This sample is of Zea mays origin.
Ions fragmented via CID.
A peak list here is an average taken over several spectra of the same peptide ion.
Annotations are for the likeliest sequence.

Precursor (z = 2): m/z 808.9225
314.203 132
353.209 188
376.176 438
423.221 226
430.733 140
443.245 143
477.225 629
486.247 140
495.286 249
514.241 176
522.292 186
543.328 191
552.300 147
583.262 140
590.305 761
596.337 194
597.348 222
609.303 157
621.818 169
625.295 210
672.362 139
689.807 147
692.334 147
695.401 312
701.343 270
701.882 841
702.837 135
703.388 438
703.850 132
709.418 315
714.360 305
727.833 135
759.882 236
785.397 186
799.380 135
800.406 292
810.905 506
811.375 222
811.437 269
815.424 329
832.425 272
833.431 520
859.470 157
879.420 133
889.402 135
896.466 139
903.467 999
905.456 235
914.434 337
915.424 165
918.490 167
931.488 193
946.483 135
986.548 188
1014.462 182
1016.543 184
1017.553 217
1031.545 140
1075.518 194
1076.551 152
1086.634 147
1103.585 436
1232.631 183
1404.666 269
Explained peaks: 376.176 -> y3+ +NN(+0.98)K; 477.225 -> y4+ +T; 590.305 -> y5+ +L; 703.388 -> y6+ +L; 832.425 -> y7+ +E; 903.467 -> y8+ +A; 1016.543 -> y9+ +I; 1103.585 -> y10+ +S; 552.300 -> y10++; 1232.631 -> y11+ +E; 1404.666 -> y13+ +GD; 702.837 -> y13++; 514.241 -> b5+; 714.360 -> b7+ +SI; 785.397 -> b8+ +A; 914.434 -> b9+ +E; 815.424 -> y7-NH3+; 583.262 -> b6-H2O+; 486.247 -> a5+; 800.406 -> precursor-NH3++; 915.424 -> b9+ iso1; 1017.553 -> y9+ iso1
ID: VLGDESIAELLTNN(+0.98)K
Certainty: 0.65
Alternatives: VLGDESIAELLTN(+0.98)NK, 0.30